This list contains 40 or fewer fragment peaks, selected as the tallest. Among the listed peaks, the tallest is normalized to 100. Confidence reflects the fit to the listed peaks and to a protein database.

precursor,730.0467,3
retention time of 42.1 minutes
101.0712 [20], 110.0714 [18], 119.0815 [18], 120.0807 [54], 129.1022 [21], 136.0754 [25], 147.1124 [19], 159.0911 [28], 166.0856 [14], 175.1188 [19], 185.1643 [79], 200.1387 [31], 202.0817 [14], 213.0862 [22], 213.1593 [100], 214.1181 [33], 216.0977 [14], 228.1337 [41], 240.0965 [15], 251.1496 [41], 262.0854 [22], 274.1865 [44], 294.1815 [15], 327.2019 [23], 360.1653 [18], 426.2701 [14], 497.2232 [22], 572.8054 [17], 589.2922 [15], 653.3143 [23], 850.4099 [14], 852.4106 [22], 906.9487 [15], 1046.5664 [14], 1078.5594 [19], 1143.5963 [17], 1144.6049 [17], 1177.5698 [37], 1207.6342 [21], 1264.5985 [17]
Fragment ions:
166.0856  y1
360.1653  y3
497.2232  y4
653.3143  y6
852.4106  y8
1177.5698  y11
589.2922  y11^2
1264.5985  y12
213.1593  b2
426.2701  b4
185.1643  a2
200.1387  internal NI-28
213.0862  internal PD
214.1181  internal VN
216.0977  internal QS
228.1337  internal NI
327.2019  internal LVN
101.0712  imm. Q
110.0714  imm. H
120.0807  imm. F
Interpretation: VLVNIEQQSPDIAQGVHGHF
Probability: 0.90
Modified residues: none; Formula: C97H150N28O30; Calculated mass: 2187.1073 Da; Error: +5.0 ppm; Explained intensity: 60%; Backbone bonds with an ion: 9 of 19

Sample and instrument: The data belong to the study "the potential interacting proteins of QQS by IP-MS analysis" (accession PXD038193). The sample is from Arabidopsis thaliana. Sample conditions: material: anthers; time: flower stage 12-15; genotype: QQS overexpression (35S:QQS-Flag); extract: anti-FLAG immunoprecipitation. Peptides were generated by digestion with trypsin. For these measurements the instrument was LTQ and fragmentation was done by HCD.